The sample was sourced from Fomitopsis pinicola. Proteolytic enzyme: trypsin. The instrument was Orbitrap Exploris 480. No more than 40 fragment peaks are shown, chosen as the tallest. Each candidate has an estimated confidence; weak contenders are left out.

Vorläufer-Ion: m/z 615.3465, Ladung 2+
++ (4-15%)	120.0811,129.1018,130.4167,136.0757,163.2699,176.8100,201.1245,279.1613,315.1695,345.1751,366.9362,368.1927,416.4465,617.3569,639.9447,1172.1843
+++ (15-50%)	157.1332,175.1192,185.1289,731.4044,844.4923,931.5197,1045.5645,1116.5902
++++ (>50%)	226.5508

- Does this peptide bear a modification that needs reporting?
  No, none.

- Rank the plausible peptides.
  1. IANSLNTVIER (99%)

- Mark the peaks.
  a2 157.1332
y1 175.1192
b2 185.1289
internal SL 201.1245
b4-H2O 368.1927
y5 617.3569
y6 731.4044
y7 844.4923
y8 931.5197
y9 1045.5645
y10 1116.5902

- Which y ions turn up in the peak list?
  y1, y5, y6, y7, y8, y9 and y10.

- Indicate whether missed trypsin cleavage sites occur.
  It has none.

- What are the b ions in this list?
  b2.